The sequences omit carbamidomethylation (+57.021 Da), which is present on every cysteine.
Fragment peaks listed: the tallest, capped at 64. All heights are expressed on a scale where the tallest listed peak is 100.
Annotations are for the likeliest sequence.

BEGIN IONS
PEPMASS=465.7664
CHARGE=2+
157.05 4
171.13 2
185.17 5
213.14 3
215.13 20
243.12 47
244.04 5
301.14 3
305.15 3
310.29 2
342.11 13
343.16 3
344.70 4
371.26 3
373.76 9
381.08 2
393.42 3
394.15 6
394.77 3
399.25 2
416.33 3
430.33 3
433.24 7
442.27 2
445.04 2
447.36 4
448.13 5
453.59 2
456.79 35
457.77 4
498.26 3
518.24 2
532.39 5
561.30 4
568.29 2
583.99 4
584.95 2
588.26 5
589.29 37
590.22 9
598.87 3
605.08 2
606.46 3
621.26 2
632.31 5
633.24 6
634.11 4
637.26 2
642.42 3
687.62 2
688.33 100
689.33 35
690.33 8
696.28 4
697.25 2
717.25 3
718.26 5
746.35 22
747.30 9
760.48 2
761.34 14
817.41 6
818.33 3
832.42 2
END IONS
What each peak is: 215.13 a2; 243.12 b2; 305.15 y3; 342.11 b3; 399.25 b4; 433.24 y4; 456.79 parent-H2O^2; 498.26 b5; 589.29 y6; 590.22 y6 isotope; 688.33 y7; 689.33 y7 isotope; 817.41 y8; 818.33 y8 isotope
Putative peptide: IEVGVQTGK 99%
Formula: C40H71N11O14; Theoretical neutral mass: 929.5182 Da; Share of listed intensity explained: 60%; Precursor neutral mass: 929.518 Da

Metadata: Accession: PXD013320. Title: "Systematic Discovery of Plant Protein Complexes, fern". The specimen is from Ceratopteris richardii. Sample conditions: run type: fraction series; material: frond extract; extract: native extract, size exclusion chromatography. Digest: trypsin. Tandem mass spectra were obtained on Orbitrap Fusion. The fragment scans are low resolution (about ±0.5 m/z).